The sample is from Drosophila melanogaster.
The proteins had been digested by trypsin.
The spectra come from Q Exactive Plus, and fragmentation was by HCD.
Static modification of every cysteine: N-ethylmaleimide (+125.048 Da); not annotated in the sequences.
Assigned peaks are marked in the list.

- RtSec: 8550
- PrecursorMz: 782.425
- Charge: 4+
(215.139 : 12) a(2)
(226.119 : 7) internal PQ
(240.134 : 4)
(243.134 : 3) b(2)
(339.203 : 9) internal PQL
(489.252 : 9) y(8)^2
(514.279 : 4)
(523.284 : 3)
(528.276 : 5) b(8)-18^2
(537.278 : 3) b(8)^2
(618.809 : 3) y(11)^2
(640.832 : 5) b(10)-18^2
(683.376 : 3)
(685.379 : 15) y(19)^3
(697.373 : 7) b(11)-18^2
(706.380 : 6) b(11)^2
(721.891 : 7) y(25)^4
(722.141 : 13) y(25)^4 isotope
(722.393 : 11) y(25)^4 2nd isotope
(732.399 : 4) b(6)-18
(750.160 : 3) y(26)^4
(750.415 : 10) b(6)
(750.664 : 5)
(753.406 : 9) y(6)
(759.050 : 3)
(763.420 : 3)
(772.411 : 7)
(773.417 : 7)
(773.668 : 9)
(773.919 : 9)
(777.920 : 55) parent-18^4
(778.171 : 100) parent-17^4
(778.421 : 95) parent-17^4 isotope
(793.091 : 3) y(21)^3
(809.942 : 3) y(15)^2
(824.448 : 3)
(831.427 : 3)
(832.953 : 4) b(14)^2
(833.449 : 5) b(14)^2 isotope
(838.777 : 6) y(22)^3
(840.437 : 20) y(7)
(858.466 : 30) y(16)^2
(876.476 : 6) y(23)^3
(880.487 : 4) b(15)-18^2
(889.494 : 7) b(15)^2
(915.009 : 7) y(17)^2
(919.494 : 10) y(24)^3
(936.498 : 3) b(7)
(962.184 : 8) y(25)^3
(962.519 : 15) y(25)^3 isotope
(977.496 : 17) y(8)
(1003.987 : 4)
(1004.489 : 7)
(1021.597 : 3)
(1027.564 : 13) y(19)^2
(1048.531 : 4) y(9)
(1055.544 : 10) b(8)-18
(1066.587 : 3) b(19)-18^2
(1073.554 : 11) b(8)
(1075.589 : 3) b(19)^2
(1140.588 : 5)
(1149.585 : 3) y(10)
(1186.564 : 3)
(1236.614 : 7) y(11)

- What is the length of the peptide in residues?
  It contains 27 residues.

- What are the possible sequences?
  EIKELHWHPQLPGVLLSTAHSGFNIFR
ID confidence: 99%